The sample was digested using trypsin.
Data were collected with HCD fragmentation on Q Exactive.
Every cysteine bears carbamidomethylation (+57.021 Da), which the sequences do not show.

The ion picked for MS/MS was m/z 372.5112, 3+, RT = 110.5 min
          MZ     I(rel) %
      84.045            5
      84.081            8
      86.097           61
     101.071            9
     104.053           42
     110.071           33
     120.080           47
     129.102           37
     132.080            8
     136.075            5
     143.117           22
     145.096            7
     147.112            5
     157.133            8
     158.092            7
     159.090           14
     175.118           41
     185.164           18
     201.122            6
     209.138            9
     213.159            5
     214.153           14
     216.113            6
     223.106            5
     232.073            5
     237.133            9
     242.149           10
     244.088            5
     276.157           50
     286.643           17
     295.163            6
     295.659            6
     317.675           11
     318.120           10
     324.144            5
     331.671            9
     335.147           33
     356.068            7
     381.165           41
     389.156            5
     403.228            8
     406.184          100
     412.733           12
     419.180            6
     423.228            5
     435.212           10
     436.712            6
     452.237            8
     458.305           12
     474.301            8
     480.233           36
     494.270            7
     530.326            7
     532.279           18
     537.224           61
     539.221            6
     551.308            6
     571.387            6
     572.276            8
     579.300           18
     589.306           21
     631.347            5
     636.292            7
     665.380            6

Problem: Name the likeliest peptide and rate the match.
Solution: GWHVVMACR (confidence 0.99)

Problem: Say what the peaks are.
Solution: immonium M 104.053; immonium H 110.071; y1-NH3 158.092; immonium W 159.090; y1 175.118; internal HV-CO 209.138; a2 216.113; internal AC 232.073; internal HV 237.133; y2-NH3 318.120; internal WH 324.144; y2 335.147; b3 381.165; y3-NH3 389.156; y3 406.184; y7^2 436.712; a4 452.237; b4 480.233; y4 537.224; a5 551.308; b5 579.300; y5 636.292

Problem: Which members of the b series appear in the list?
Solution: b3, b4 and b5.

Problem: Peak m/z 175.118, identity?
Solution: Peak m/z 175.118 -> y1: the last residue (R), charge 1+.

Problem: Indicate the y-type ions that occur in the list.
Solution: y1, y2, y3, y4, y5 and y7.